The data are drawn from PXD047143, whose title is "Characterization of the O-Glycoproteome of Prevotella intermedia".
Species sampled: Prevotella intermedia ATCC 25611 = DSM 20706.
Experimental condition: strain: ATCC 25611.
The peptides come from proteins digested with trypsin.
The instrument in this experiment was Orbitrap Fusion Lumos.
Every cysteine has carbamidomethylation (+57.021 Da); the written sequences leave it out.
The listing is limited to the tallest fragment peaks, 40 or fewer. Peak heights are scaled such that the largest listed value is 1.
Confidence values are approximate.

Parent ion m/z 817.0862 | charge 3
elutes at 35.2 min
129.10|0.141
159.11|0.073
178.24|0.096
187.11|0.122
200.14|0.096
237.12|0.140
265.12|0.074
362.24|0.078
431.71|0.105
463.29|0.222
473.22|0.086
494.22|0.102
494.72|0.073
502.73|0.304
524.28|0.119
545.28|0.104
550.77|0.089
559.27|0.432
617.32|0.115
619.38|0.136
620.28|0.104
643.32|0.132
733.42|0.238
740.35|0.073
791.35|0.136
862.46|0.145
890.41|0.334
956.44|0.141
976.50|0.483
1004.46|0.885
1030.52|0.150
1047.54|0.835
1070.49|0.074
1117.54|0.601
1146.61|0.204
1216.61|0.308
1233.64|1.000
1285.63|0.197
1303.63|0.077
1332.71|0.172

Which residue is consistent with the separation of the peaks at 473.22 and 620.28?
Subtraction gives 147.06, which matches the residue mass of phenylalanine (F) (147.07).

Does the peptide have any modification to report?
None to report.

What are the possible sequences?
TYAHFNGVNLVSVANENGVTSKK
Confidence: high
Could also be: nothing close

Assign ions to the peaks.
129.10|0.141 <y1-H2O+>
159.11|0.073 <internal VS-CO>
178.24|0.096 <?>
187.11|0.122 <internal VS>
200.14|0.096 <?>
237.12|0.140 <a2+>
265.12|0.074 <b2+>
362.24|0.078 <y3+>
431.71|0.105 <?>
463.29|0.222 <y4+>
473.22|0.086 <b4+>
494.22|0.102 <b9-NH3++>
494.72|0.073 <?>
502.73|0.304 <b9++>
524.28|0.119 <y10++>
545.28|0.104 <?>
550.77|0.089 <b10-NH3++>
559.27|0.432 <b10++>
617.32|0.115 <y12++>
619.38|0.136 <y6+>
620.28|0.104 <b5+>
643.32|0.132 <b12-H2O++>
733.42|0.238 <y7+>
740.35|0.073 <?>
791.35|0.136 <b7+>
862.46|0.145 <y8+>
890.41|0.334 <b8+>
956.44|0.141 <?>
976.50|0.483 <y9+>
1004.46|0.885 <b9+>
1030.52|0.150 <y10-NH3+>
1047.54|0.835 <y10+>
1070.49|0.074 <?>
1117.54|0.601 <b10+>
1146.61|0.204 <y11+>
1216.61|0.308 <b11+>
1233.64|1.000 <y12+>
1285.63|0.197 <b12-H2O+>
1303.63|0.077 <b12+>
1332.71|0.172 <y13+>

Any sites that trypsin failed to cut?
The count is 1, after K22.